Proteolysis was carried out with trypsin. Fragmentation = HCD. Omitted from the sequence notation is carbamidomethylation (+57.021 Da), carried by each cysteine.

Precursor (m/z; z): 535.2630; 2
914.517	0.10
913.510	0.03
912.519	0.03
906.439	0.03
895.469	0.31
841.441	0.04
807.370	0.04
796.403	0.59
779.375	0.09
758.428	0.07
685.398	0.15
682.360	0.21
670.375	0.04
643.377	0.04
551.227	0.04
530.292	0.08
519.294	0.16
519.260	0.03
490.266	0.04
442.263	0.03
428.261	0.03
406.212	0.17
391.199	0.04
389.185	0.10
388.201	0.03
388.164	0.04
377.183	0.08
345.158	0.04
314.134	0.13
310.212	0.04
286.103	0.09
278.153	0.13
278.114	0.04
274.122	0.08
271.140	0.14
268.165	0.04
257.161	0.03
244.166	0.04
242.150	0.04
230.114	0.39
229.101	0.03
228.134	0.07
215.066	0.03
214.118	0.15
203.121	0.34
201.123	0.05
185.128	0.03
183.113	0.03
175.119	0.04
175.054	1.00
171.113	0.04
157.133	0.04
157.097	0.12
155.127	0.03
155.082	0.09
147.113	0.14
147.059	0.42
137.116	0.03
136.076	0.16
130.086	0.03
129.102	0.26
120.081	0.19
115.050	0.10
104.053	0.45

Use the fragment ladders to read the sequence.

Precursor m/z 535.2630 at 2+ works out to 1068.511 Da neutral mass.

y fragments, read from the C-terminus, starting with one water and one proton (19.018):
y1 147.113: +128.095 = K
y2 278.153: +131.040 = M
y3 406.212: +128.059 = Q
y4 519.294: +113.082 = L/I
y5 682.360: +163.066 = Y
y6 796.403: +114.043 = N
y7 895.469: +99.066 = V
Step from the last y ion to MH+: 174.05 = tentatively S + S

b series | from N-terminus | start H+ (1.007):
b 175.054: +174.047 = tentatively S + S
b 274.122: +99.068 = V
b 388.164: +114.042 = N
b 551.227: +163.063 = Y

Combined: <174.047>VNYLQMK. These steps give only the mass of each gap. L is written for L/I.

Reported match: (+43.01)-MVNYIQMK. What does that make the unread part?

174.047 Da is (+43.01)-M, whose residues add up to 174.046.
Whole peptide: calculated 1068.510 Da, measured 1068.511.

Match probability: 99%
Peak identities:
mz,ion
104.053,imm M
129.102,y1-H2O
130.086,y1-NH3
136.076,imm Y
147.059,a1
147.113,y1
175.054,b1
214.118,int. VN
242.150,int. IQ
274.122,b2
278.114,int. NY
278.153,y2
377.183,int. VNY
388.164,b3
388.201,y3-H2O
389.185,y3-NH3
391.199,int. NYI
406.212,y3
490.266,int. VNYI
519.260,int. NYIQ
519.294,y4
551.227,b4
682.360,y5
779.375,y6-NH3
796.403,y6
895.469,y7